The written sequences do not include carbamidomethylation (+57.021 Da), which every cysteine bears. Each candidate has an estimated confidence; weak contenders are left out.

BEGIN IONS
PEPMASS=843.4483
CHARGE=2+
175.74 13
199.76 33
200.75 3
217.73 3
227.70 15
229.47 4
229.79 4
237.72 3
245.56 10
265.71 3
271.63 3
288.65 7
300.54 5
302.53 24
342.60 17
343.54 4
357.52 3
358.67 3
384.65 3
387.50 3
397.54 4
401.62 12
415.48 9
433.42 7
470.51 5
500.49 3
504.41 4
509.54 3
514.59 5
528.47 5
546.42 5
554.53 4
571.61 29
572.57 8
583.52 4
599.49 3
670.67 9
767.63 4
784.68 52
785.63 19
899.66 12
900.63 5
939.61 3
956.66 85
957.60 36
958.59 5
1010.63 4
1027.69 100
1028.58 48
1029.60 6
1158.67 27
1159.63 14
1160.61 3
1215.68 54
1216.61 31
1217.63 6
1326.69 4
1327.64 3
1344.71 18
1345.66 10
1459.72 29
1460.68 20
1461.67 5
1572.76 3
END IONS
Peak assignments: [(401.62, "y3"), (571.61, "y5"), (670.67, "y6"), (784.68, "y7"), (899.66, "y8"), (956.66, "y9"), (1027.69, "y10"), (1158.67, "y11"), (1215.68, "y12"), (1344.71, "y13"), (1459.72, "y14"), (1572.76, "y15"), (342.60, "b3"), (528.47, "b5"), (554.53, "y5-NH3"), (767.63, "y7-NH3"), (939.61, "y9-NH3"), (1010.63, "y10-NH3"), (1326.69, "y13-H2O"), (500.49, "a5"), (572.57, "y5 isotope"), (785.63, "y7 isotope"), (900.63, "y8 isotope"), (957.60, "y9 isotope"), (1028.58, "y10 isotope"), (1159.63, "y11 isotope"), (1216.61, "y12 isotope"), (1327.64, "y13-H2O isotope"), (1345.66, "y13 isotope"), (1460.68, "y14 isotope")]
Peptide call: ILDEGMAGDNVGLLLR
P(correct): 0.99
Formula: C72H124N20O24S | Monoisotopic mass: 1684.8818 Da | Precursor error: +0.1 ppm | Bonds covered: 12 of 15 | Protein match: Elongation factor Tu (tuf, Q118Z2) | Residues: 275-290 | Residues whose order the peaks leave open: G12-L13, L14-R16

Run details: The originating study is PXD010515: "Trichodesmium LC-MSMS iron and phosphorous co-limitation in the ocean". The analysed material came from Trichodesmium erythraeum IMS101. Recorded for this sample: strain: IMS101. Protease for the digest: trypsin. MS/MS acquired on Orbitrap Fusion. Fragment tolerance: 0.5 m/z.